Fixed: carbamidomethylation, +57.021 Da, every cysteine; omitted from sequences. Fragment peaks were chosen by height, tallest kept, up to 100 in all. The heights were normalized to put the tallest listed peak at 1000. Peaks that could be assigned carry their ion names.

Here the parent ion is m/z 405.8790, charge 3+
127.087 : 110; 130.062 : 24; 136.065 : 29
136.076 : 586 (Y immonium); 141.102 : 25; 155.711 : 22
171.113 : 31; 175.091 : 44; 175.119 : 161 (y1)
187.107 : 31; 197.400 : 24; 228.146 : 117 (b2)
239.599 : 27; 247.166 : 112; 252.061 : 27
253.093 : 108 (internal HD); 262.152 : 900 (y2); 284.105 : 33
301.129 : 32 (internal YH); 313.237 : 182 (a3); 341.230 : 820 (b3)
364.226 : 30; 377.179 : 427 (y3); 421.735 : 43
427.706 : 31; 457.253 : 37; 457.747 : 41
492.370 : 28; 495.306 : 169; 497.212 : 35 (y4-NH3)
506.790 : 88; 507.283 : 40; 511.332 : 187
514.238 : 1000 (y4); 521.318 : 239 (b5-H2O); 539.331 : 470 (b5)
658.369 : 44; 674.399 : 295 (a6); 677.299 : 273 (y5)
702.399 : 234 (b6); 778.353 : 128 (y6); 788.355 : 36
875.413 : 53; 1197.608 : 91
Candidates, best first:
1. RALPTYHDSR - 99%
Modifications: none | Precursor mass error: -0.4 ppm | Measured neutral mass: 1214.615 Da

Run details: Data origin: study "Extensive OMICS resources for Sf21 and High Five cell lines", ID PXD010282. Species listed for the study: Spodoptera frugiperda and Trichoplusia ni. Sample details: strain: High Five; material: cells; extract: tryptic peptides, high pH reversed-phase prefractionated; method: MaxQuant Andromeda peak list, HCD FTMS. Peptides were produced with trypsin as the protease. Processing: isotope clusters collapsed and converted to charge 1; other peaks left as measured.